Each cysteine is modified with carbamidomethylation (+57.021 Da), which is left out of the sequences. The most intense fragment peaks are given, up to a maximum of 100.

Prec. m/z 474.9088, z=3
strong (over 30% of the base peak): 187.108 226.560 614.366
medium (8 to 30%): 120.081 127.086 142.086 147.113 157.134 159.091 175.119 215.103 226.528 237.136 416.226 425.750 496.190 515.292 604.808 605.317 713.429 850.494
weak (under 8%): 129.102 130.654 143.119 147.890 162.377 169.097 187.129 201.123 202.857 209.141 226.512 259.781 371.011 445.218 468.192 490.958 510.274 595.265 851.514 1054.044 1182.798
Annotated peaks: 175.119 -> y(1) +R; 416.226 -> y(4) +SGP; 515.292 -> y(5) +V; 614.366 -> y(6) +V; 713.429 -> y(7) +V; 850.494 -> y(8) +H; 425.750 -> y(8)++; 604.808 -> y(11)++ +DGW; 215.103 -> b(2) +DV; 510.274 -> y(9)-NH3++; 187.108 -> a(2); 209.141 -> int(HV-CO); 237.136 -> int(HV); 159.091 -> immonium W
Candidates, best first:
1) DVDGWHVVVSGPR: secure, 99%
Formula: C63H95N19O19; Monoisotopic mass: 1421.7052 Da; Precursor mass error: -0.4 ppm; Explained intensity: 52%; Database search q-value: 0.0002; Precursor neutral mass: 1421.705 Da

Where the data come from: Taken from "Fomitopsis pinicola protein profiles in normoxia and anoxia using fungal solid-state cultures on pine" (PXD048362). The sample under study is from Fomitopsis pinicola. Enzyme used for proteolysis: trypsin. The instrument used was Orbitrap Exploris 480.